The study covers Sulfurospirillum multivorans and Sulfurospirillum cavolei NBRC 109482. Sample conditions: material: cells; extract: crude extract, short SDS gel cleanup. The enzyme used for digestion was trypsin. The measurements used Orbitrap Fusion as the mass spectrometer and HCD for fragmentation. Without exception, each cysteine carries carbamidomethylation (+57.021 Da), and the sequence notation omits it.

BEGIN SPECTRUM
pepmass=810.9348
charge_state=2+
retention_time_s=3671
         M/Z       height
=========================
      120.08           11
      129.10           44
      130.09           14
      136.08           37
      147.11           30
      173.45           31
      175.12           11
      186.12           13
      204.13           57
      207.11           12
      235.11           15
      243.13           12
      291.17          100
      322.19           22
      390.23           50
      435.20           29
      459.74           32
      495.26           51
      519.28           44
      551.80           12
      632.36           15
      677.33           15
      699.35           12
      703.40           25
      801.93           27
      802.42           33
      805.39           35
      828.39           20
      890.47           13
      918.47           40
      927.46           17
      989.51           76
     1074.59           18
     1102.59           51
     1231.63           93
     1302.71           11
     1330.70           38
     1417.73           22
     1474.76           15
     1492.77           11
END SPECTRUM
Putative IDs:
  RYDLEQIAIEVSGK [99%]
Precursor error: +1.9 ppm; Share of listed intensity explained: 87%; Cleavages seen: 10 of 13; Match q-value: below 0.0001; Measured neutral mass: 1619.855 Da; Order not shown by the fragments: R1-D3, L4-E5
Peaks accounted for: y1-H2O (129.10); y1-NH3 (130.09); imm(Y) (136.08); y1 (147.11); y2-H2O (186.12); y2 (204.13); LE internal (243.13); y3 (291.17); y4 (390.23); b3 (435.20); b7 2+ (459.74); b8 2+ (495.26); y5 (519.28); b9 2+ (551.80); y6 (632.36); b5 (677.33); y7 (703.40); precursor-H2O 2+ (801.93); precursor-NH3 2+ (802.42); b6 (805.39); a7 (890.47); b7 (918.47); b8 (989.51); a9 (1074.59); b9 (1102.59); b10 (1231.63); a11 (1302.71); b11 (1330.70); b12 (1417.73); b13 (1474.76)